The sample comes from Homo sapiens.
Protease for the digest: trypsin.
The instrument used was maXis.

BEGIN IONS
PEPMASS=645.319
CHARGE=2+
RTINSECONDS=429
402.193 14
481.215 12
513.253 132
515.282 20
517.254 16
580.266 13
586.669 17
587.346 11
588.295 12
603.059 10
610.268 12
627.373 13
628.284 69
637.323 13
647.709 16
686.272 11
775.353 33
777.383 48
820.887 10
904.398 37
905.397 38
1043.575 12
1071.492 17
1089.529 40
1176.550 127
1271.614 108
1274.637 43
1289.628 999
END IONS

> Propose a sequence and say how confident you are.
LSGKEFN(deam)HNSR (secure, 99%)

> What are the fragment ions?
513.253: y4; 515.282: b5; 580.266: y10-NH3²⁺; 610.268: y5-H2O; 628.284: y5; 775.353: y6; 777.383: b7; 904.398: y7; 905.397: y7 isotope; 1176.550: y10; 1289.628: precursor

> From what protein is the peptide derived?
Complement factor H-related protein 5 (CFHR5, Q9BXR6), residues 344 to 354.

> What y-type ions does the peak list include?
y4, y5, y6, y7 and y10.